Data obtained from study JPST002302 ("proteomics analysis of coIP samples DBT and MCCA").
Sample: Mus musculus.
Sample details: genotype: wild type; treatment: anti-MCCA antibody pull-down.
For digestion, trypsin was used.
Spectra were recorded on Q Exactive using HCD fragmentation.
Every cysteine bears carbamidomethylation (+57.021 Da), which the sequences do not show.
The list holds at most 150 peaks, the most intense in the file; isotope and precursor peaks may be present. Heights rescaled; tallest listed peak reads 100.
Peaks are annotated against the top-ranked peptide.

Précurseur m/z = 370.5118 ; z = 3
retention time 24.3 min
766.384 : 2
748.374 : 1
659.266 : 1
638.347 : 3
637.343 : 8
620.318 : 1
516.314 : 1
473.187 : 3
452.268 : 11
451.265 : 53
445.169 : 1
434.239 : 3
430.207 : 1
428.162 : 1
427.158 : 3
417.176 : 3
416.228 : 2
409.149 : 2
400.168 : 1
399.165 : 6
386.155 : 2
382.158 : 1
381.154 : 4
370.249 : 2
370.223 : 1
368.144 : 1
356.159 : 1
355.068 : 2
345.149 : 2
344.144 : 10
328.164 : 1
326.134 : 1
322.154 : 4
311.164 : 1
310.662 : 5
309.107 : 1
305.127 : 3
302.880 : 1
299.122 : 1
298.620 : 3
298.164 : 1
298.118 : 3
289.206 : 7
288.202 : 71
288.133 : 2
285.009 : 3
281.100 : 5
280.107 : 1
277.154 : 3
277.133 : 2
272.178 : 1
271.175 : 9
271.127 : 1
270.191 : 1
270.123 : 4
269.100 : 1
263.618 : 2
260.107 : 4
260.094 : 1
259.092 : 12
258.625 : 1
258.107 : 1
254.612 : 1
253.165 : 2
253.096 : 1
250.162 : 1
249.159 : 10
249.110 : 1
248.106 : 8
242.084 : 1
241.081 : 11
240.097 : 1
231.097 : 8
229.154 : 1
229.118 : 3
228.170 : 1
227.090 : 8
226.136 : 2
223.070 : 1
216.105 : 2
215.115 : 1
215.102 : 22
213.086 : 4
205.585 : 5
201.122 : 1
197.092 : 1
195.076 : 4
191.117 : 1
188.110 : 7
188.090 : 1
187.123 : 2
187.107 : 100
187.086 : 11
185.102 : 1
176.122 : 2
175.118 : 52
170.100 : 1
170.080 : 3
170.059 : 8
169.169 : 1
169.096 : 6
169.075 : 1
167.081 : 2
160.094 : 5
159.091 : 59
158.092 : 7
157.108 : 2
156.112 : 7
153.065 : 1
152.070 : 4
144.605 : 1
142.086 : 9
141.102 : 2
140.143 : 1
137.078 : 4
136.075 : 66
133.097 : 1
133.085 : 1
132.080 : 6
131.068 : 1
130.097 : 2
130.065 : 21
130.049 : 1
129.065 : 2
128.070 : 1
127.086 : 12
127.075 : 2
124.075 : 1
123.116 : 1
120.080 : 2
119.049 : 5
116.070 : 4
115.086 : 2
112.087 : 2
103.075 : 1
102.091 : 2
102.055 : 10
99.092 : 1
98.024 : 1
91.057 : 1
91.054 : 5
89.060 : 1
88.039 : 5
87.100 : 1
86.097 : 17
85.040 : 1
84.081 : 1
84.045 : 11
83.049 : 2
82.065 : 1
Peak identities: {"175.12": "y1+ +R", "288.20": "y2+ +I", "144.61": "y2++", "451.27": "y3+ +Y", "226.14": "y3++", "637.34": "y4+ +W", "766.38": "y5+ +E", "215.10": "b2+ +DV", "344.14": "b3+ +E", "473.19": "b4+ +E", "659.27": "b5+ +W", "157.11": "y1-H2O+", "158.09": "y1-NH3+", "270.19": "y2-H2O+", "271.18": "y2-NH3+", "434.24": "y3-NH3+", "620.32": "y4-NH3+", "310.66": "y4-NH3++", "748.37": "y5-H2O+", "197.09": "b2-H2O+", "326.13": "b3-H2O+", "88.04": "a1+", "187.11": "a2+", "201.12": "internal VE-CO", "229.12": "internal VE", "231.10": "internal EE-CO", "241.08": "internal EE-H2O", "249.16": "internal YI-CO", "259.09": "internal EE", "277.15": "internal YI", "427.16": "internal EEW-H2O", "445.17": "internal EEW", "84.05": "imm(E-H2O)", "86.10": "imm(L/I)", "102.06": "imm(E)", "112.09": "imm(R-NH3)", "136.08": "imm(Y)", "159.09": "imm(W)", "87.10": "imm(L/I) iso1", "137.08": "imm(Y) iso1", "160.09": "imm(W) iso1", "176.12": "y1+ iso1", "188.11": "a2+ iso1", "216.11": "b2+ iso1", "242.08": "internal EE-H2O iso1", "250.16": "internal YI-CO iso1", "260.09": "internal EE iso1", "272.18": "y2-NH3+ iso1", "289.21": "y2+ iso1", "311.16": "y4-NH3++ iso1", "345.15": "b3+ iso1", "428.16": "internal EEW-H2O iso1", "452.27": "y3+ iso1", "638.35": "y4+ iso1"}
Suggested sequence: DVEEWYIR
Conf.: confident
PTMs: none
Calculated mass: 1108.5189 Da
Matched intensity: 71%
Cleavages seen: 6 of 7